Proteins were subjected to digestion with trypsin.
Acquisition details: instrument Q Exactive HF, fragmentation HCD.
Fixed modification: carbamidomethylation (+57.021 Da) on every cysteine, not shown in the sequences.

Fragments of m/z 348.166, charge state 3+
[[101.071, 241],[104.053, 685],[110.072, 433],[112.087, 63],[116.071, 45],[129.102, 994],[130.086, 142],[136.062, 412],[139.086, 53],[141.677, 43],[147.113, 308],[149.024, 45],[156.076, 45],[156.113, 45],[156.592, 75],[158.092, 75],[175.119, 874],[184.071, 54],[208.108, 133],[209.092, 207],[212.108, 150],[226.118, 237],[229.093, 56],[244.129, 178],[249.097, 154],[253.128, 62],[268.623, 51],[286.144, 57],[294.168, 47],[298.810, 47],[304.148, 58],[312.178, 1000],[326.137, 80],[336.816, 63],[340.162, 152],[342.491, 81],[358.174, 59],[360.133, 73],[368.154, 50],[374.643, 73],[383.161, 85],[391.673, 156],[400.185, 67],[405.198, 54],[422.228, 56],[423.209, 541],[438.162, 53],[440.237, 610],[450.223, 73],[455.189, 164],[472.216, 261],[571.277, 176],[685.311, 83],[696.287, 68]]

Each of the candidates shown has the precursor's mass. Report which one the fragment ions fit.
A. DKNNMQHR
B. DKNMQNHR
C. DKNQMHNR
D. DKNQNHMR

Option A, DKNNMQHR.

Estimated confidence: 0.99
Marked peaks:
Q immonium: 101.071
M immonium: 104.053
H immonium: 110.072
R-NH3 immonium: 112.087
y2(2+): 156.592
y1-NH3: 158.092
y1: 175.119
y3-NH3(2+): 212.108
b2-H2O: 226.118
internal NN: 229.093
b2: 244.129
y4(2+): 286.144
y2-H2O: 294.168
y2: 312.178
b3-H2O: 340.162
parent-NH3(3+): 342.491
b3: 358.174
internal NNM: 360.133
y6-NH3(2+): 391.673
y6(2+): 400.185
y3-H2O: 422.228
y3-NH3: 423.209
y3: 440.237
b4-NH3: 455.189
b4: 472.216
y4: 571.277